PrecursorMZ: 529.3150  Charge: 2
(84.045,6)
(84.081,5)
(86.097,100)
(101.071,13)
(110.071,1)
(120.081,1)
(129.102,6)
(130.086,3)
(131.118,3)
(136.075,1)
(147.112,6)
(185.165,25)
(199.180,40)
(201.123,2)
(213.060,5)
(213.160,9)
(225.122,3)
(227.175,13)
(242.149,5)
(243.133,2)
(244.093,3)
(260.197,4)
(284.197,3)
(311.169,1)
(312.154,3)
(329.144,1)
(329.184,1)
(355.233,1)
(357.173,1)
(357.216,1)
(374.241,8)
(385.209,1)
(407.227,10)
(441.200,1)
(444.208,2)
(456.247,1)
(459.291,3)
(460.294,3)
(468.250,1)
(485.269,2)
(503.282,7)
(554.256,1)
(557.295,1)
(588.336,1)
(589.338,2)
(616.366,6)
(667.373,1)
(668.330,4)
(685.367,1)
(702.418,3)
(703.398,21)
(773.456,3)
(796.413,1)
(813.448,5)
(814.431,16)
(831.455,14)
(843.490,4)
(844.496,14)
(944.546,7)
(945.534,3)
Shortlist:
- ILQSLENLK (99%)
PTMs: none | Chemical formula: C47H84N12O15 | Monoisotopic mass: 1056.6179 Da | Precursor mass error: -2.3 ppm | Share of listed intensity explained: 76% | Backbone bonds with an ion: 8 of 8 | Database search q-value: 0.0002 | Protein: Small ribosomal subunit protein eS19 (DPMN_076934, A0A9D3YP01) | Location: 284-292 | Organism: Dreissena polymorpha | Observed mass: 1056.615 Da | Order taken from the database: none
Assigned peaks: {"y1": 147.112, "y2": 260.197, "y3": 374.241, "y4": 503.282, "y5": 616.366, "y6": 703.398, "y7": 831.455, "y8": 944.546, "b2": 227.175, "b3": 355.233, "y1-H2O": 129.102, "y1-NH3": 130.086, "y3-NH3": 357.216, "y4-H2O": 485.269, "y7-H2O": 813.448, "y7-NH3": 814.431, "y7-H2O²⁺": 407.227, "a2": 199.180, "internal SL": 201.123, "internal LE-H2O": 225.122, "internal LQ": 242.149, "internal LE": 243.133, "internal EN": 244.093, "internal LQS-H2O": 311.169, "internal LQS": 329.184, "internal LEN": 357.173, "internal SLEN": 444.208, "imm E-H2O": 84.045, "imm K-NH3": 84.081, "imm L/I": 86.097, "imm Q": 101.071}
Apparently also in the isolation window: IVAAIEAQLK (2+), giving b2 213.160, b3 284.197, y4 459.291, y5 588.336, y8 843.490

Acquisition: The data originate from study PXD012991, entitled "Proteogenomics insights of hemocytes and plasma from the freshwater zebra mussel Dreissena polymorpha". Sample from Dreissena polymorpha. The proteins had been digested by trypsin. The instrument used was Q Exactive.